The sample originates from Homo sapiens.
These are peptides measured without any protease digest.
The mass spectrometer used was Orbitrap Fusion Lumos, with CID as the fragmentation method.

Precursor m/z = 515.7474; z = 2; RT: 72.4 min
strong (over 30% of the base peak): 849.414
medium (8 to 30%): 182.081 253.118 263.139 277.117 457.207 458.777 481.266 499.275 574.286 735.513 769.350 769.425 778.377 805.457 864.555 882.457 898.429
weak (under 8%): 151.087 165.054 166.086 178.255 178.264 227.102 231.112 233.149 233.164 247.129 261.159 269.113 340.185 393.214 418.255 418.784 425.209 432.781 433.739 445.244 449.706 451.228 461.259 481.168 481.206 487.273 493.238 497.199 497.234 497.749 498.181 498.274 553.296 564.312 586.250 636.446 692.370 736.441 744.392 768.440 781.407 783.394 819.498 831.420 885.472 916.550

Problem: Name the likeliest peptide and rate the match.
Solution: LPYAEGFAY
Probability correct: 0.99

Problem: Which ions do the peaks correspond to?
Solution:
  849.414 b8
  182.081 y1
  778.377 b7
  253.118 y2
  574.286 b5
  457.207 y4
  445.244 b4
  586.250 y5
Further peaks fit a co-eluting peptide: LPAKILVEF (2+, m/z 515.32): y1 166.086, b6 636.446, b7 735.513, y7 819.498, b8 864.555, y8 916.550